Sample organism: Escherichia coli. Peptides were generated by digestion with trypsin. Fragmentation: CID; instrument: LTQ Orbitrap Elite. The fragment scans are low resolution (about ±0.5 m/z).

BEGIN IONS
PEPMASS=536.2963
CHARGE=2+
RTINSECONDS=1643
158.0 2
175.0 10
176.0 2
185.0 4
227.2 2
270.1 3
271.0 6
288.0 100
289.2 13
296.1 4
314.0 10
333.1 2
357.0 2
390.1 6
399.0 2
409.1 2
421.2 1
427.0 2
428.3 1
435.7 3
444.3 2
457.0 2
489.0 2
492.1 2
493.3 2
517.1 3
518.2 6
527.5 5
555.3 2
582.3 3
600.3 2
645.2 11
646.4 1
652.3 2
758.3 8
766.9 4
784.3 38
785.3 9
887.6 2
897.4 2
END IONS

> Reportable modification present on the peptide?
Nope.

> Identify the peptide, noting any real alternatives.
SPEIKNDIR
Reliability: near certain

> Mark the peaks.
175.0,y1
185.0,b2
270.1,y2-18
271.0,y2-17
288.0,y2
296.1,b3-18
314.0,b3
399.0,a4
409.1,b4-18
427.0,b4
517.1,y4
645.2,y5
646.4,y5 iso1
758.3,y6
784.3,b7
785.3,b7 iso1

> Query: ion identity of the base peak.
m/z 288.0: y2, the last 2 residues (IR), charge 1+.

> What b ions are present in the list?
b2, b3, b4 and b7.

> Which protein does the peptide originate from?
CDP-diacylglycerol--serine O-phosphatidyltransferase PssA (pssA, P23830), residues 208 to 216.